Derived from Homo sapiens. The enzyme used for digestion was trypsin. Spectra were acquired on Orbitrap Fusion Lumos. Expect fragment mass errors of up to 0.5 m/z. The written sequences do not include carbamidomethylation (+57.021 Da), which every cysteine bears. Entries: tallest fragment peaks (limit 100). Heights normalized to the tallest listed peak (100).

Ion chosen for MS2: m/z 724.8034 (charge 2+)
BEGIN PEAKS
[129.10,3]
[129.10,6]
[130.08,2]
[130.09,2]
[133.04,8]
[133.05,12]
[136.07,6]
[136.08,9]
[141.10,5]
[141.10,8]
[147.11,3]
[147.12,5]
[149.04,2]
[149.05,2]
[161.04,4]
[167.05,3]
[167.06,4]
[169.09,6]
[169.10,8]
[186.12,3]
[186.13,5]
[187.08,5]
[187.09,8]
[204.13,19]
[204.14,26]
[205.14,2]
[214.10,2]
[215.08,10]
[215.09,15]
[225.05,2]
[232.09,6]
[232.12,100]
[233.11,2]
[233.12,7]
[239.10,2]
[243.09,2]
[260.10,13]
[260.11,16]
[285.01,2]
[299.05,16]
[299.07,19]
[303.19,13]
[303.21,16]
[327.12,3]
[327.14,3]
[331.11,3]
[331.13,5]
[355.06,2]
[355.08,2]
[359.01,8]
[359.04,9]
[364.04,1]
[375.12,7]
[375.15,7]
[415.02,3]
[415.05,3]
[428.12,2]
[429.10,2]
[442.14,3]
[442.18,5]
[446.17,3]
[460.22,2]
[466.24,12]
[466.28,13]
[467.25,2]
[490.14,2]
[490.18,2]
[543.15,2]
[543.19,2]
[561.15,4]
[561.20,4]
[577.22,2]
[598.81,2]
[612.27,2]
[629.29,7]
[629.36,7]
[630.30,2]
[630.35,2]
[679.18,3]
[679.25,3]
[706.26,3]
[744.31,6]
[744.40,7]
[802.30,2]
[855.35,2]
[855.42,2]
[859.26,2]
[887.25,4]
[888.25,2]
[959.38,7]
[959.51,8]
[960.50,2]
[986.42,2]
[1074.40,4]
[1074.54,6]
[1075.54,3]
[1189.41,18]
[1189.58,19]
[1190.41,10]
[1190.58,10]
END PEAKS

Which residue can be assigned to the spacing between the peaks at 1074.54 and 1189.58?
Observed 115.04, residue mass 115.03, matched to aspartate (D).

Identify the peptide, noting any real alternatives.
CVDDSQDYYVGK (prob. 99%)

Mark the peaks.
147.12 is y1, 204.14 is y2, 303.21 is y3, 466.28 is y4, 629.29 is y5, 744.40 is y6, 959.51 is y8, 1074.54 is y9, 1189.58 is y10, 260.11 is b2, 375.15 is b3, 490.18 is b4, 577.22 is b5, 129.10 is y1-H2O, 186.13 is y2-H2O, 187.09 is y2-NH3, 855.42 is y7-NH3, 802.30 is b7-H2O, 133.05 is a1, 232.12 is a2, 136.08 is imm Y, 467.25 is y4 M+1, 960.50 is y8 M+1, 1075.54 is y9 M+1, 1190.41 is y10 M+1

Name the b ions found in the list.
b2, b3, b4 and b5.

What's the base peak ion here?
Assignment for m/z 232.12: a2, i.e. the first 2 residues (CV), charge 1+, minus CO.

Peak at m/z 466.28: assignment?
The signal at m/z 466.28 is annotated y4: the last 4 residues (YVGK), charge 1+.